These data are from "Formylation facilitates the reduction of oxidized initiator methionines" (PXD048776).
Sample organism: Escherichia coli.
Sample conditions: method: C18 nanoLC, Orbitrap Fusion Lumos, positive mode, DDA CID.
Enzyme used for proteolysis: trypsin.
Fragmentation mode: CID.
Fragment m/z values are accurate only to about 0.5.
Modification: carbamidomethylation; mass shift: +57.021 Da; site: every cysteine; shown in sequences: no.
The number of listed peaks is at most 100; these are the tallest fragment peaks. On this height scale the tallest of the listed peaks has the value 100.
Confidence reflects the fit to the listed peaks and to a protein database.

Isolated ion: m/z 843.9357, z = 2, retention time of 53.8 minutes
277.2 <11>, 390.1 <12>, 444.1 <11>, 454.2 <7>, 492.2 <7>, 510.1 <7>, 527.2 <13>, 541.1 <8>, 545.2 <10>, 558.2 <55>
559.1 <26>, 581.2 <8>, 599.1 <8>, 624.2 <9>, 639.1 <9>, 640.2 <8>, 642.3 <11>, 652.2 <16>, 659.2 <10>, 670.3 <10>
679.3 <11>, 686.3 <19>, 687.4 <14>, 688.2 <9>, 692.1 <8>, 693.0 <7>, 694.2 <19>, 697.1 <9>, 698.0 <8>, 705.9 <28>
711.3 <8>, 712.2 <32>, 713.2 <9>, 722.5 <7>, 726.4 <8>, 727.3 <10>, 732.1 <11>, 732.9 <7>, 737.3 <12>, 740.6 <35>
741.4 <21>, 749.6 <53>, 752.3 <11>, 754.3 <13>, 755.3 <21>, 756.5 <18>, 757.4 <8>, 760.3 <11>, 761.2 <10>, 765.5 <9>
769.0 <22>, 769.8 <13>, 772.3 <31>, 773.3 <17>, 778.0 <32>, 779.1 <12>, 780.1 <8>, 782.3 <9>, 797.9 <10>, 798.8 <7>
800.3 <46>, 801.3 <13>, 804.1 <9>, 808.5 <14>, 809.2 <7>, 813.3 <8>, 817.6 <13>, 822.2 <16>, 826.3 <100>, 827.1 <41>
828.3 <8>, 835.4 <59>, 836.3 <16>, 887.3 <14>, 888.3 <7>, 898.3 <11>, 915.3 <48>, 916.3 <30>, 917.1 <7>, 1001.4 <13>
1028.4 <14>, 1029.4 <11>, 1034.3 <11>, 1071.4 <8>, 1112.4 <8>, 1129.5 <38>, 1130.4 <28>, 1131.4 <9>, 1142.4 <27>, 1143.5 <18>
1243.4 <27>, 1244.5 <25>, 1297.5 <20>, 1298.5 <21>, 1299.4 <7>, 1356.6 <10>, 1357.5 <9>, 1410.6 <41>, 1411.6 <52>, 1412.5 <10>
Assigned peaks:
mz,ion
390.1,y4
558.2,y6
686.3,y7
800.3,y8
915.3,y9
1028.4,y10
1142.4,y11
1243.4,y12
1356.6,y13
444.1,b5
545.2,b6
659.2,b7
772.3,b8
887.3,b9
1001.4,b10
1129.5,b11
1297.5,b13
1410.6,b14
778.0,b16^2
541.1,y6-NH3
782.3,y8-H2O
898.3,y9-NH3
527.2,b6-H2O
754.3,b8-H2O
755.3,b8-NH3
559.1,y6 isotope
773.3,b8 isotope
801.3,y8 isotope
888.3,b9 isotope
916.3,y9 isotope
1029.4,y10 isotope
1130.4,b11 isotope
1143.5,y11 isotope
1244.5,y12 isotope
1357.5,y13 isotope
First choice: SSGVLTNIDNKPALSGN (99%)
Molecular formula: C70H119N21O27 | Bonds covered: 11 of 16 | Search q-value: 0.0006 | From protein: Outer membrane protein assembly factor BamE (bamE, P0A937) | Taxon: Escherichia coli | Neutral mass: 1685.857 Da | Cleavage: one end was not made by the enzyme | Order taken from the database: S1-V4, P12-A13, S15-G16